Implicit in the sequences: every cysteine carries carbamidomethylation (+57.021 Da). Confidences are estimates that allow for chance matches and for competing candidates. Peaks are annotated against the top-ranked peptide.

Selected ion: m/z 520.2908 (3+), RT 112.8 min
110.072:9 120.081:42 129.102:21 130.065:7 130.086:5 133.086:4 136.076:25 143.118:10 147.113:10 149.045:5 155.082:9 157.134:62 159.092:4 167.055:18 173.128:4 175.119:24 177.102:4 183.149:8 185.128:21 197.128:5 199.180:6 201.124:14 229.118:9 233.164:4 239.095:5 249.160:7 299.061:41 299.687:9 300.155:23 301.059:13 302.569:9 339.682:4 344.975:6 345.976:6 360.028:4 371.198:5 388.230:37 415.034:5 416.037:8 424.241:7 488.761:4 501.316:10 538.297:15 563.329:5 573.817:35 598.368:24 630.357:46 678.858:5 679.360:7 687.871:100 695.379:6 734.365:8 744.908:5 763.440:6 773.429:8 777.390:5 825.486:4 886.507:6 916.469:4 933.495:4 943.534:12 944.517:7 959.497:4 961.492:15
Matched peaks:
a2	157.134
y1	175.119
b2	185.128
internal-LD-CO	201.124
internal-LD	229.118
y6 2+	299.687
b3	300.155
y4	388.230
y9 2+	488.761
y5	501.316
y10 2+	538.297
y11 2+	573.817
y6	598.368
y12 2+	630.357
y13-H2O 2+	678.858
y13-NH3 2+	679.360
y13 2+	687.871
y7-NH3	695.379
b7	734.365
y8	825.486
a9	933.495
y9-NH3	959.497
b9	961.492
Rank 1: ALDLAVELNPLGGVR + a sodium ion in place of a proton (+21.982 Da) (site open) [0.90]
Observed mass: 1557.851 Da

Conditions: This sample is of Tenebrio molitor origin. Gonad proteins digested to peptides; EASY-nLC 1200 with C18 trap and 15 cm analytical column, 120-min gradient, Q Exactive HF, data-dependent acquisition. Conditions of this sample: material: ovary; time: 1 days post-eclosion. The proteins were cleaved with trypsin. The peptide ions were fragmented by HCD; the mass spectrometer was Q Exactive HF.